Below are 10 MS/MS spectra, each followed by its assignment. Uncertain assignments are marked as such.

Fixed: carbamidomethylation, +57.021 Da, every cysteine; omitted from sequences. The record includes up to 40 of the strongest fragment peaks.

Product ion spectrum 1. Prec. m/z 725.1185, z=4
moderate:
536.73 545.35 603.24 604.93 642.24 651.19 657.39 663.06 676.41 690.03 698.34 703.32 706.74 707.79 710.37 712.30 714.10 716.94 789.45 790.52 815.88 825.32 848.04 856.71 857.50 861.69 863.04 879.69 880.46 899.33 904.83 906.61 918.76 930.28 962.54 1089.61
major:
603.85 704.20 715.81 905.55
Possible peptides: no reliable match

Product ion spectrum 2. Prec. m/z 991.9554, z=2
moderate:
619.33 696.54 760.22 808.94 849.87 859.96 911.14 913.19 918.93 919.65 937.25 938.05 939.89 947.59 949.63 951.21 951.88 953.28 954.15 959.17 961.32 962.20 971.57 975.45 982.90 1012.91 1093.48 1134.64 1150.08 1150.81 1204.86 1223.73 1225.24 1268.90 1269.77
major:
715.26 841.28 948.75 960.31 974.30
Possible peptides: unknown

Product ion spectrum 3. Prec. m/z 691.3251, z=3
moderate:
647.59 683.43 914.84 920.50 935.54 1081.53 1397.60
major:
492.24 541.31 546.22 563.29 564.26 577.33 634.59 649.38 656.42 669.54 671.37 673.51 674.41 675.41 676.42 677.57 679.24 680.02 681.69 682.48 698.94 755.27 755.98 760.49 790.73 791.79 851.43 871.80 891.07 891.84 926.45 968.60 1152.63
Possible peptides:
* (-17.03)-QAQQERDELADEIANSSGK (99%)
Assigned peaks:
- 492.24: y5
- 541.31: b9++
- 546.22: y6-NH3
- 563.29: y6
- 564.26: y6 isotope
- 634.59: b11++
- 676.42: y7
- 677.57: y7 isotope
- 698.94: b12++
- 755.27: b13++
- 790.73: b14++
- 891.84: b16++
- 920.50: y9
- 968.60: b8
- 1081.53: b9
- 1152.63: b10

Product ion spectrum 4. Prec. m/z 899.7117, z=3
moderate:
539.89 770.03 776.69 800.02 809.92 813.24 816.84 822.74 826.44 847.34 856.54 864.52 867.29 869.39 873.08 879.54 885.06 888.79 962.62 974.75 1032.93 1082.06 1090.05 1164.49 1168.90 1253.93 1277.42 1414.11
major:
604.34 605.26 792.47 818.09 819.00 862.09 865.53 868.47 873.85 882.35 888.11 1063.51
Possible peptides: no peptide assigned

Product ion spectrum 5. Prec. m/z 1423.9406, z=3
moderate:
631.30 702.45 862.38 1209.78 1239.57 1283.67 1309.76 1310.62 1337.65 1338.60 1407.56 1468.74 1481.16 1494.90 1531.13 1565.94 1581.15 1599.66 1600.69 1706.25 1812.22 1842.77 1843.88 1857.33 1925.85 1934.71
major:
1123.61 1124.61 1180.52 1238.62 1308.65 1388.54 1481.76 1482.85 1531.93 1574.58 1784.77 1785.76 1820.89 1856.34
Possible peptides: unassigned

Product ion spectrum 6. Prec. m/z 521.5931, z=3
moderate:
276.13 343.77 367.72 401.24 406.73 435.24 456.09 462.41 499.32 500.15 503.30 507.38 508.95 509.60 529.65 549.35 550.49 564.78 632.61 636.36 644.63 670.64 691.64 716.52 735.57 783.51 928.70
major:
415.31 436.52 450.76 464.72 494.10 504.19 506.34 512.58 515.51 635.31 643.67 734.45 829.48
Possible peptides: no peptide assigned

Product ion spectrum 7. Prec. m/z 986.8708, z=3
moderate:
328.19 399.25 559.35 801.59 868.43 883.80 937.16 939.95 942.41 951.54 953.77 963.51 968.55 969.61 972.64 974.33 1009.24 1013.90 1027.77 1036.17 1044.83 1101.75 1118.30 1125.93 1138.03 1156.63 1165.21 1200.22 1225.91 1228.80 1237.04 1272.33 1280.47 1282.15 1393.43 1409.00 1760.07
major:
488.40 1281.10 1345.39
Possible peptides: no reliable match

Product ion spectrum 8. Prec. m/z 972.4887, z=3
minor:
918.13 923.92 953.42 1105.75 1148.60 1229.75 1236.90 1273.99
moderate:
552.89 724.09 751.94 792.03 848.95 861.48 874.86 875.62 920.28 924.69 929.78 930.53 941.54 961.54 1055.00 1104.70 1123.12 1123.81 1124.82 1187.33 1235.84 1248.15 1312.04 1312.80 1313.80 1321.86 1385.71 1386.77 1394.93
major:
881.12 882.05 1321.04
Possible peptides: no confident match

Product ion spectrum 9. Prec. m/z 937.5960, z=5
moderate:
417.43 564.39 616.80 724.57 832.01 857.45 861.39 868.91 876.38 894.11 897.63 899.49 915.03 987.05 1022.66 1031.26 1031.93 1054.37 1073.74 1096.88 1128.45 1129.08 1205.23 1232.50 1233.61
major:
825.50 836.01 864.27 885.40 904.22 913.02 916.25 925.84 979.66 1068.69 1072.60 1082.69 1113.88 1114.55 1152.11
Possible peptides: not identified

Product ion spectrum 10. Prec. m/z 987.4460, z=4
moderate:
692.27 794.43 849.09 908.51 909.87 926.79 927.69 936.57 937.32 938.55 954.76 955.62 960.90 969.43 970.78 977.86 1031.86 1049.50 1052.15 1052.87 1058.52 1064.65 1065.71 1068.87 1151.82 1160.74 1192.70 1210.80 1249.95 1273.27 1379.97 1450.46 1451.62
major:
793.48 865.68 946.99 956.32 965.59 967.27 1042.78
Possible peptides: unidentified

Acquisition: The sample was taken from Mus musculus. Instrument = LTQ Orbitrap Elite. Fragment tolerance: 0.5 m/z.